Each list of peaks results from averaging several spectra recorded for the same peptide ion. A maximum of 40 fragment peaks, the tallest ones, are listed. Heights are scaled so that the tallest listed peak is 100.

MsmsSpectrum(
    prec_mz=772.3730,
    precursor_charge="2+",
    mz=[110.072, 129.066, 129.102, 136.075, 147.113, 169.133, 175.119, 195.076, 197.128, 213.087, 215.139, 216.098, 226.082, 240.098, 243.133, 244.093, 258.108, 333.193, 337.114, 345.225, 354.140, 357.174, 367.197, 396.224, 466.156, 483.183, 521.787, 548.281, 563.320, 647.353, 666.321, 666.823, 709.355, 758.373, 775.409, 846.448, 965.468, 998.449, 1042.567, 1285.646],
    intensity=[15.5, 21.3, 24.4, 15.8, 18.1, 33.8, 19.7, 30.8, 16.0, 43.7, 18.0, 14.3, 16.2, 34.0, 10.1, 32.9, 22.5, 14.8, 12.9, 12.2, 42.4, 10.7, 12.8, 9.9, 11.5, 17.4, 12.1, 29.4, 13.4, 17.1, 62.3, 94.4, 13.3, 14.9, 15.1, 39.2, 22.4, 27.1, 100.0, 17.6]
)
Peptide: EQN[Deamidated]EPVAQVSQWK (confidence 99%)
Molecular formula: C67H102N18O24
Theoretical neutral mass: 1542.7314 Da
Bonds covered: 8 of 12
Protein: Probable zinc protease PqqL (pqqL, P31828)
Protein positions: 753-765
Stretches of unproven order: E1-Q2, N3-E4, P5-V6, S10-Q11
Ions assigned:
129.102,y1-H2O
147.113,y1
240.098,b2-H2O
258.108,b2
333.193,y2
396.224,internal-PVAQ
521.787,y9^2+
548.281,y4
647.353,y5
775.409,y6
846.448,y7
1042.567,y9

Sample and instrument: Organism(s): Escherichia coli. Fragmented using HCD.